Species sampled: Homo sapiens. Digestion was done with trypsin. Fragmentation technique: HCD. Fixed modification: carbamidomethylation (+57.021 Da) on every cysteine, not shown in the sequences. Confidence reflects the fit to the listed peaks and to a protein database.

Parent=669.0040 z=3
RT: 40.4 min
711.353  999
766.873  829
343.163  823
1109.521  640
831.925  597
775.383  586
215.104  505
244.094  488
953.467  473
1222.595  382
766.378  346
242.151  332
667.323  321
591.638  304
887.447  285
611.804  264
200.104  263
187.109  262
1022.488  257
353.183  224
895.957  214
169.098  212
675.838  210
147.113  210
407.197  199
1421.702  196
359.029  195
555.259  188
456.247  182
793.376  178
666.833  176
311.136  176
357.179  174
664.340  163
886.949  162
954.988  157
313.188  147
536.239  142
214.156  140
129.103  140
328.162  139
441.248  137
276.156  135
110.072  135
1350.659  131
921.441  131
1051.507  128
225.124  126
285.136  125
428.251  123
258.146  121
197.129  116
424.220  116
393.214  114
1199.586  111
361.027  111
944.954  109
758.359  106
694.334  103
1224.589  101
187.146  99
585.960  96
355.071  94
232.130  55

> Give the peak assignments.
147.113 y1; 276.156 y2; 407.197 y3; 536.239 y4; 664.340 y5; 793.376 y6; 921.441 y7; 1022.488 y8; 1109.521 y9; 555.259 y9^2; 1222.595 y10; 611.804 y10^2; 1350.659 y11; 675.838 y11^2; 1421.702 y12; 711.353 y12^2; 775.383 y13^2; 831.925 y14^2; 895.957 y15^2; 953.467 y16^2; 215.104 b2; 343.163 b3; 456.247 b4; 129.103 y1-H2O; 258.146 y2-H2O; 666.833 y11-H2O^2; 667.323 y11-NH3^2; 766.873 y13-NH3^2; 886.949 y15-H2O^2; 887.447 y15-NH3^2; 944.954 y16-NH3^2; 766.378 b7-NH3; 187.109 a2; 428.251 a4; 200.104 int. QA; 214.156 int. QL-CO; 242.151 int. QL; 244.094 int. DQ; 313.188 int. LQA; 328.162 int. QAQ; 357.179 int. DQL; 441.248 int. QLQA

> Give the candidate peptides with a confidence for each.
VDQLQAQLSTQEKEMEK [99%]

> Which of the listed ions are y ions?
y1, y2, y3, y4, y5, y6, y7, y8, y9, y10, y11, y12, y13, y14, y15 and y16.

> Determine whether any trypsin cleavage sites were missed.
Count: 1. Location: after K13.

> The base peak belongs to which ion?
m/z 711.353: y12^2, the last 12 residues (AQLSTQEKEMEK), charge 2+.

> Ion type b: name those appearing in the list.
b2, b3 and b4.